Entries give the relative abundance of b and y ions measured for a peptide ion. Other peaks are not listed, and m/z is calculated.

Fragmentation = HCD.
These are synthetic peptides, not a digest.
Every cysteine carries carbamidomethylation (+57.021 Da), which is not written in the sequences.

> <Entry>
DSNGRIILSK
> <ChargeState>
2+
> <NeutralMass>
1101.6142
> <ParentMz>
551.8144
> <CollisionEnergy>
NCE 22
#M/Z	Relative intensity [%]	Ion
147.113	26	y1
234.145	45	y2
347.229	17	y3
478.762	5	b9++
494.301	100	y9++
756.400	25	b7
869.484	42	b8
956.516	27	b9
$$$$

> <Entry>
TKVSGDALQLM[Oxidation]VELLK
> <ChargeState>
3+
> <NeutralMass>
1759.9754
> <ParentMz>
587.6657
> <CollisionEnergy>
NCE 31
#M/Z	Relative intensity [%]	Ion
147.113	21	y1
230.150	16	b2
260.197	14	y2
294.653	1	b6++
329.218	8	b3
330.172	6	b7++
373.281	13	y3
374.717	3	y6++
386.714	8	b8++
416.250	3	b4
431.259	13	y7++
450.743	5	b9++
473.272	1	b5
495.289	2	y8++
502.324	23	y4
507.285	4	b10++
580.803	4	b11++
588.299	24	b6
601.392	39	y5
659.336	100	b7
694.858	1	b13++
748.427	54	y6
772.420	40	b8
861.511	66	y7
900.479	30	b9
989.570	28	y8
1013.563	4	b10
1160.598	2	b11
$$$$

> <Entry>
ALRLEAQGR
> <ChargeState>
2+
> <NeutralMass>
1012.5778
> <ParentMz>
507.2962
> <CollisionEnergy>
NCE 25
#M/Z	Relative intensity [%]	Ion
175.119	33	y1
185.128	16	b2
232.140	10	y2
341.230	45	b3
360.199	12	y3
415.236	14	y7++
431.236	90	y4
454.314	11	b4
560.279	36	y5
583.356	100	b5
654.393	18	b6
673.363	77	y6
782.452	47	b7
839.473	41	b8
$$$$

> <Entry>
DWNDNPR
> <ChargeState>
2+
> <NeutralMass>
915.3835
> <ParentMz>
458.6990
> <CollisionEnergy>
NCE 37
#M/Z	Relative intensity [%]	Ion
175.119	17	y1
272.172	35	y2
302.114	9	b2
386.215	54	y3
416.156	1	b3
501.242	23	y4
615.284	100	y5
801.364	1	y6
$$$$

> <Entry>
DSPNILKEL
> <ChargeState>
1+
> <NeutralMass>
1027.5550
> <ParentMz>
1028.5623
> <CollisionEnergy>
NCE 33
#M/Z	Relative intensity [%]	Ion
132.102	1	y1
203.066	2	b2
261.145	3	y2
300.119	2	b3
389.239	54	y3
414.162	83	b4
502.324	25	y4
527.246	100	b5
615.408	5	y5
640.330	27	b6
729.451	1	y6
768.425	3	b7
826.503	13	y7
897.468	27	b8
913.535	10	y8
$$$$

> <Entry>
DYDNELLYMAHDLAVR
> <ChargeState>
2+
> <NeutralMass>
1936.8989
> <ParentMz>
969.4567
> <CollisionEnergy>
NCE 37
#M/Z	Relative intensity [%]	Ion
175.119	39	y1
274.187	8	y2
279.098	38	b2
345.224	16	y3
394.124	28	b3
456.740	3	y8++
458.309	91	y4
508.167	10	b4
538.271	5	y9++
573.336	24	y5
637.210	50	b5
710.394	32	y6
750.294	7	b6
781.432	52	y7
863.378	2	b7
912.472	65	y8
1075.535	100	y9
1188.619	65	y10
1301.703	31	y11
1430.746	6	y12
1544.789	4	y13
1659.816	2	y14
$$$$

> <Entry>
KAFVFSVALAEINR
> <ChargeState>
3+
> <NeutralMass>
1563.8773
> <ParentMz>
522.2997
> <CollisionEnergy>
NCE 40
#M/Z	Relative intensity [%]	Ion
175.119	21	y1
200.139	2	b2
289.162	12	y2
301.666	1	y5++
340.692	2	b6++
347.208	5	b3
390.226	1	b7++
402.246	40	y3
425.745	1	b8++
446.276	13	b4
531.289	53	y4
593.345	10	b5
602.326	100	y5
680.377	23	b6
715.410	38	y6
779.445	17	b7
786.447	26	y7
850.482	15	b8
885.515	2	y8
963.566	2	b9
972.547	1	y9
1034.603	1	b10
$$$$

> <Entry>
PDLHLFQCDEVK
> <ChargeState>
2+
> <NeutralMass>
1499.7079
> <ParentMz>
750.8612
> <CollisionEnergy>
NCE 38
#M/Z	Relative intensity [%]	Ion
147.113	73	y1
213.087	100	b2
246.181	43	y2
326.171	29	b3
375.224	16	y3
426.224	7	b7++
463.230	74	b4
490.251	16	y4
563.753	11	b9++
576.314	47	b5
588.279	12	y9++
628.274	2	b10++
644.821	2	y10++
650.281	35	y5
723.382	25	b6
778.340	21	y6
851.441	15	b7
925.408	63	y7
1011.472	3	b8
1038.492	42	y8
1126.499	13	b9
1175.551	14	y9
1255.541	8	b10
$$$$

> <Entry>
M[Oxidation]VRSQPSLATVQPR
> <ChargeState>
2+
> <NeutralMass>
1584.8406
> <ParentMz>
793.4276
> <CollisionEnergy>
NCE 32
#M/Z	Relative intensity [%]	Ion
175.119	13	y1
247.111	9	b2
272.172	46	y2
400.230	10	y3
403.212	10	b3
458.239	5	b8++
490.244	8	b4
493.758	9	b9++
544.282	4	b10++
600.346	8	y5
618.303	10	b5
670.376	13	y12++
671.383	15	y6
719.910	33	y13++
802.388	6	b7
871.500	6	y8
915.472	5	b8
968.552	100	y9
986.509	12	b9
1087.556	7	b10
1096.611	18	y10
1183.643	36	y11
1186.625	11	b11
1314.683	23	b12
$$$$

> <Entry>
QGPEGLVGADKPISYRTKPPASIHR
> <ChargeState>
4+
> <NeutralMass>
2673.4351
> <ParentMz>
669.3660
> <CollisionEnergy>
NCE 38
#M/Z	Relative intensity [%]	Ion
175.119	26	y1
186.087	4	b2
283.140	3	b3
340.696	4	y6++
389.222	13	y7++
512.294	6	y4
541.642	4	y14+++
583.331	4	y5
584.341	3	y15+++
646.362	3	y17+++
665.369	18	y18+++
665.693	10	b19+++
680.384	7	y6
698.392	11	y19+++
706.891	11	y12++
736.087	5	y20+++
755.094	6	y21+++
763.434	11	y13++
777.437	18	y7
811.960	100	y14++
876.007	25	y15++
924.442	4	b10
933.521	7	y16++
969.039	3	y17++
997.550	28	y18++
998.037	22	b19++
1006.579	3	y9
1047.084	10	y19++
$$$$

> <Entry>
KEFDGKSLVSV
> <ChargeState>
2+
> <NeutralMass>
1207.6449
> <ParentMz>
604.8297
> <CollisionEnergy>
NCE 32
#M/Z	Relative intensity [%]	Ion
118.086	14	y1
205.118	100	y2
258.145	15	b2
304.187	9	y3
353.182	2	b6++
396.698	7	b7++
405.213	15	b3
417.271	1	y4
453.240	16	b8++
476.261	1	y9++
502.774	28	b9++
504.303	1	y5
520.240	27	b4
546.290	14	b10++
577.262	10	b5
632.398	2	y6
689.419	14	y7
705.357	28	b6
792.389	9	b7
804.446	14	y8
905.473	22	b8
951.515	24	y9
1004.541	31	b9
1080.557	13	y10
1091.573	3	b10
$$$$

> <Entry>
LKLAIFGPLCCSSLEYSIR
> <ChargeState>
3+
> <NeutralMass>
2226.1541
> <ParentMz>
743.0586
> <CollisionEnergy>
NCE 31
#M/Z	Relative intensity [%]	Ion
175.119	25	y1
242.186	20	b2
288.203	7	y2
355.270	3	b3
372.244	2	b7++
375.235	27	y3
426.307	36	b4
538.298	76	y4
539.392	26	b5
557.763	3	y9++
637.779	11	y10++
667.341	100	y5
680.859	3	b12++
686.460	22	b6
742.847	26	y12++
743.481	32	b7
771.358	24	y13++
780.425	56	y6
840.534	12	b8
844.892	14	y14++
867.457	87	y7
901.434	3	y15++
953.618	29	b9
954.489	83	y8
1113.649	13	b10
1114.520	62	y9
1274.550	36	y10
1387.634	9	y11
$$$$